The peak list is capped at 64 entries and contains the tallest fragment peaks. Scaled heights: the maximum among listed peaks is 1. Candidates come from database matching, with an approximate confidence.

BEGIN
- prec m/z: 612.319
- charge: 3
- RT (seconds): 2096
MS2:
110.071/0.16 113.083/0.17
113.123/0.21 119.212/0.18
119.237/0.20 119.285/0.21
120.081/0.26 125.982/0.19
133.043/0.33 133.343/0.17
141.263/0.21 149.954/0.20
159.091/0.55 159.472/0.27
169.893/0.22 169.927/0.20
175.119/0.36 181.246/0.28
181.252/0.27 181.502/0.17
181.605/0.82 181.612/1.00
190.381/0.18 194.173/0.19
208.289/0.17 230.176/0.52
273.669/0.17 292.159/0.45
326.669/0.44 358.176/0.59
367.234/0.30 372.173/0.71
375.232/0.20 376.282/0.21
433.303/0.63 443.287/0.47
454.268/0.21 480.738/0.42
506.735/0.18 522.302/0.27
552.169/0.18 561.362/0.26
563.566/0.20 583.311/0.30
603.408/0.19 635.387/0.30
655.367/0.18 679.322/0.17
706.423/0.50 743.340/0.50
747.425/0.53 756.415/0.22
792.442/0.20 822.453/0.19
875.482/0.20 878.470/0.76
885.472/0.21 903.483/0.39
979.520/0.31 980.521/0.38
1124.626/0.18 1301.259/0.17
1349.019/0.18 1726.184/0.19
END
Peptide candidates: {"[+229.1629]-HSEC[+57.0215]LTGDALFSLR": "99%"}
Modified residues: a TMT 6/10/11-plex tag on the N-terminus and carbamidomethylation on C4
Elemental formula: C76[13C]4H128N21[15N]O25S
Calculated monoisotopic mass: 1833.9246 Da
Matched intensity: 32%
Bond coverage: 11 of 13
Neutral mass: 1833.935 Da
Specificity: one end was not made by the enzyme
Residues the ladder does not order: G7-D8, S12-L13
Assignments: y1 (175.119), y3 (375.232), y4 (522.302), y5 (635.387), y6 (706.423), y8 (878.470), y9 (979.520), b1 (367.234), b2 (454.268), b3 (583.311), b3^2 (292.159), b4 (743.340), b4^2 (372.173), Imm-H (110.071), Imm-F (120.081), Imm-C(cam) (133.043), y9 M+1 (980.521)

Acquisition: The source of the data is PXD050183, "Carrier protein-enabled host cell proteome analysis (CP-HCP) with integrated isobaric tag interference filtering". The biological material was derived from Escherichia coli. For digestion, trypsin was used. Note that the data were acquired on Orbitrap Fusion with HCD fragmentation.